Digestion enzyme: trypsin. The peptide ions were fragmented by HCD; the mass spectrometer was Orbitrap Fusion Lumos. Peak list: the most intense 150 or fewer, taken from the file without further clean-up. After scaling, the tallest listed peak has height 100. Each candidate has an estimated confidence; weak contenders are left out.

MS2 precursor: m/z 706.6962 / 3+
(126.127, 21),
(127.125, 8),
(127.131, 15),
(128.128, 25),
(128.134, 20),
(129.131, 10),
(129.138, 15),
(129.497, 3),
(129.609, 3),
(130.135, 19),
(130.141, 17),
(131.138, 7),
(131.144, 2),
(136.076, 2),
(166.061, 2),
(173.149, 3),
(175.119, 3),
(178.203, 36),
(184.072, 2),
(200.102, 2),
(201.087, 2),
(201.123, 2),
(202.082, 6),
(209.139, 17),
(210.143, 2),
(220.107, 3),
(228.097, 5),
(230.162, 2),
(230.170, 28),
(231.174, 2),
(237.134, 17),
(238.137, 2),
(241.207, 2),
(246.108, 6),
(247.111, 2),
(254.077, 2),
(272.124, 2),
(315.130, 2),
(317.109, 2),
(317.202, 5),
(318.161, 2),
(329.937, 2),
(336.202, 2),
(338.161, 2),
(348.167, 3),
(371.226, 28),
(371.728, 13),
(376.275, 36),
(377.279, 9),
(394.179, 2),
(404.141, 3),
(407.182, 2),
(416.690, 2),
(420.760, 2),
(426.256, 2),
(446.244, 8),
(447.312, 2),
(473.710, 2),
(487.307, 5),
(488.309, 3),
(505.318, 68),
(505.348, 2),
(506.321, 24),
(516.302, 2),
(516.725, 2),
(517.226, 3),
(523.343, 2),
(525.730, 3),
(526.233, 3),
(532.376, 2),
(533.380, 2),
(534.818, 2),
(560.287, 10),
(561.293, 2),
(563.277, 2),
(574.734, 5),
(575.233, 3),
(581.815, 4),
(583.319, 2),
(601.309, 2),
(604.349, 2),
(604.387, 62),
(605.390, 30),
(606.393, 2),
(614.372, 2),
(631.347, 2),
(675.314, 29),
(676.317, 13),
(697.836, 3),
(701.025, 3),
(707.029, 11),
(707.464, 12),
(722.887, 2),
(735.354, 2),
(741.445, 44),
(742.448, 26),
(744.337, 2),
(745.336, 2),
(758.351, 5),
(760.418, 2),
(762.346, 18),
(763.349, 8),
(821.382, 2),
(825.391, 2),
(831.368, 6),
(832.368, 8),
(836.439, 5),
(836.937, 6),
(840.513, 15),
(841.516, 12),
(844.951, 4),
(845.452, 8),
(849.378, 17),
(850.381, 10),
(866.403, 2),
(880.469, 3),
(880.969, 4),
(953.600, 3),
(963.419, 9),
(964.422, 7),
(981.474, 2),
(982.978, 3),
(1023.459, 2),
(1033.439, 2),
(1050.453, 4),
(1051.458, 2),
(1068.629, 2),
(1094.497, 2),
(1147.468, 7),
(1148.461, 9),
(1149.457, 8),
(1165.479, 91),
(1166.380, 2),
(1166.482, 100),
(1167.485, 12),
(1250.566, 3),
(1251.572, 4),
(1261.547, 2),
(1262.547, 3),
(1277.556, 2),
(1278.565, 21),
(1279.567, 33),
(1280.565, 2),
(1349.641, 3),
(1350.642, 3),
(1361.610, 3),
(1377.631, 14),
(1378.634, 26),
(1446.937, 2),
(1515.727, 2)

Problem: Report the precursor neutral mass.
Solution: It is 2117.067 Da, since (m/z − 1.00728) × 3 gives that value.

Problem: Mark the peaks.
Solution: [(1166.482, "b9 13C"), (1165.479, "b9"), (505.318, "y2"), (604.387, "y3"), (741.445, "y4"), (376.275, "y1"), (605.390, "y3 13C"), (675.314, "b4"), (230.170, "whole tag"), (371.226, "y4++"), (742.448, "y4 13C"), (128.128, "reporter"), (506.321, "y2 13C"), (126.127, "reporter"), (1278.565, "b10"), (128.134, "reporter"), (130.135, "reporter"), (762.346, "b5"), (237.134, "internal-VH"), (130.141, "reporter"), (209.139, "internal-VH-CO"), (849.378, "b6"), (840.513, "y5"), (129.138, "reporter"), (127.131, "reporter"), (1377.631, "b11"), (676.317, "b4 13C"), (371.728, "y4++ 13C"), (841.516, "y5 13C"), (1167.485, "b9 13C2"), (129.131, "reporter"), (850.381, "b6 13C"), (560.287, "b3"), (1148.461, "b9-NH3"), (963.419, "b7"), (377.279, "y1 13C"), (763.349, "b5 13C"), (446.244, "b2"), (1149.457, "b9-NH3 13C"), (127.125, "reporter"), (131.138, "reporter"), (964.422, "b7 13C"), (1147.468, "b9-H2O"), (202.082, "internal-SN"), (831.368, "b6-H2O"), (487.307, "y2-H2O"), (317.202, "b1"), (1050.453, "b8"), (701.025, "prec-NH3+++"), (953.600, "y6"), (1350.642, "a11 13C"), (1349.641, "a11"), (1262.547, "b10-NH3 13C"), (1250.566, "a10"), (488.309, "y2-H2O 13C"), (404.141, "internal-NN(+0.98)SS"), (231.174, "whole tag 13C"), (1051.458, "b8 13C"), (184.072, "internal-SN-H2O"), (1068.629, "y7"), (210.143, "internal-VH-CO 13C"), (744.337, "b5-H2O"), (238.137, "internal-VH 13C"), (420.760, "y5++"), (821.382, "a6"), (336.202, "internal-VHV"), (606.393, "y3 13C2"), (1261.547, "b10-NH3"), (534.818, "y7++"), (317.109, "internal-NN(+0.98)S"), (131.144, "reporter"), (561.293, "b3 13C"), (745.336, "b5-H2O 13C")]

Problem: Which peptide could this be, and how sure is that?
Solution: (+229.16)-SENN(+0.98)SSNSDIVHVEK(+229.16)
Confidence: 98%
Not ruled out: -

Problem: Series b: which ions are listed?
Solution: b1, b2, b3, b4, b5, b6, b7, b8, b9, b10 and b11.

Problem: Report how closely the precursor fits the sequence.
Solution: The deviation from the calculated m/z of 706.6954 is +1.2 ppm.